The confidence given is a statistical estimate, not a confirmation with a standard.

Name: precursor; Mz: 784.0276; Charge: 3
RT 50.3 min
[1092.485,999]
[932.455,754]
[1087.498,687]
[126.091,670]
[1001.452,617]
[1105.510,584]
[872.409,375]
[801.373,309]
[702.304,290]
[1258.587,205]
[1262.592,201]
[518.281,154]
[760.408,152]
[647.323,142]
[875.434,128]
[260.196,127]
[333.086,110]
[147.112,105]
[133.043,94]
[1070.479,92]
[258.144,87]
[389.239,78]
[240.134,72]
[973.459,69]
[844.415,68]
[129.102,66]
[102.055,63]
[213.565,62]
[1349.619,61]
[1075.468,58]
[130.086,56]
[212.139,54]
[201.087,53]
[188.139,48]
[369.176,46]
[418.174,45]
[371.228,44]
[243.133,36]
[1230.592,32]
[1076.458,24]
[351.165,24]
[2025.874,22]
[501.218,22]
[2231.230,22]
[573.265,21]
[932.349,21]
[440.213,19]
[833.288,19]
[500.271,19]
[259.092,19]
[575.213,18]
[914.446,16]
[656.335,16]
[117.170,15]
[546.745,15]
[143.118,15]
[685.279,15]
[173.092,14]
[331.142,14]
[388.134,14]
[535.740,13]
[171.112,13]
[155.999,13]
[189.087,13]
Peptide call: SEERAEVAESK[Acetyl]C[Carbamidomethyl]GDLEEELK
ID confidence: 0.99
Molecular formula: C95H156N26O41S
Monoisotopic mass: 2349.0642 Da
Cleavages seen: 15 of 19
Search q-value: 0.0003
Order taken from the database: S1-A5
Ion assignments: 102.055 is immonium E, 126.091 is immonium K(ac)-NH3, 129.102 is y1-H2O, 130.086 is y1-NH3, 133.043 is immonium C(cam), 143.118 is immonium K(ac), 147.112 is y1, 171.112 is internal-VA, 173.092 is internal-AE-CO, 189.087 is a2, 201.087 is internal-AE, 240.134 is internal-SK[Acetyl]-H2O, 243.133 is internal-LE, 258.144 is internal-SK[Acetyl], 259.092 is internal-EE, 260.196 is y2, 331.142 is internal-K[Acetyl]C[Carbamidomethyl], 333.086 is internal-C[Carbamidomethyl]GD, 371.228 is y3-H2O, 388.134 is internal-EEE, 389.239 is y3, 418.174 is internal-SK[Acetyl]C[Carbamidomethyl], 500.271 is y4-H2O, 501.218 is internal-LEEE, 518.281 is y4, 535.740 is b10-H2O(2+), 546.745 is y9(2+), 573.265 is b5, 647.323 is y5, 685.279 is b6-NH3, 702.304 is b6, 760.408 is y6, 801.373 is b7, 844.415 is a8, 872.409 is b8, 875.434 is y7, 914.446 is y8-H2O, 932.455 is y8, 973.459 is a9, 1001.452 is b9, 1070.479 is b10-H2O, 1075.468 is y9-NH3, 1092.485 is y9, 1230.592 is a11, 1258.587 is b11, 1262.592 is y10, 1349.619 is y11

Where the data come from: The sample derives from Mus musculus. Muscle protein reduced (DTT), alkylated (IAA), trypsin-digested; acetyl-lysine peptides enriched with PTMScan immunoaffinity beads, C18 cleanup; one-hour gradient on Q Exactive HF, technical duplicates. Sample conditions: genotype: PABPN1 knockdown (shRNA); extract: acetyl-lysine peptide enrichment. Protease used: trypsin.